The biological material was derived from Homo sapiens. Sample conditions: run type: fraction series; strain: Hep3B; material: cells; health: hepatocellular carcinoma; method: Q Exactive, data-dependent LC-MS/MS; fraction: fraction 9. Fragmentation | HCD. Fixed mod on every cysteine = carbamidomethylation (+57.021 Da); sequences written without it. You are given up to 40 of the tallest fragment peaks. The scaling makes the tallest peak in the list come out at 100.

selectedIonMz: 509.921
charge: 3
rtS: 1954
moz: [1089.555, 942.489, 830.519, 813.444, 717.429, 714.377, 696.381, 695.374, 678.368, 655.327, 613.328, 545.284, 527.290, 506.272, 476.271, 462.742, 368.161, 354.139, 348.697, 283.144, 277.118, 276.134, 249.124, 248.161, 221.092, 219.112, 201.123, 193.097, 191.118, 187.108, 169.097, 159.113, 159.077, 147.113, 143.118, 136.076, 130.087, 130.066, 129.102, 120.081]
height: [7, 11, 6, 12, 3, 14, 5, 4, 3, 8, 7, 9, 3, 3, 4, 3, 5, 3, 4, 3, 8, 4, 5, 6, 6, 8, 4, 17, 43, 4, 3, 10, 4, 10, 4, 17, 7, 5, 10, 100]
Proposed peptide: AFGYFEVTHDITK
Estimated confidence: very high
Molecular formula: C72H102N16O21 | Monoisotopic mass: 1526.7405 Da | Neutral mass: 1526.741 Da | Residues the ladder does not order: A1-F2, D10-I11
Peak assignments:
ion	m/z
imm. F	120.081
y1-H2O	129.102
y1-NH3	130.087
imm. Y	136.076
y1	147.113
a2	191.118
internal GY-CO	193.097
internal VT	201.123
b2	219.112
internal GY	221.092
y2	248.161
internal FE-CO	249.124
b3	276.134
internal FE	277.118
internal THD	354.139
internal FGY	368.161
y8-H2O^2+	462.742
y4	476.271
y9^2+	545.284
y5	613.328
y11^2+	655.327
y6	714.377
y7	813.444
y8	942.489
y9	1089.555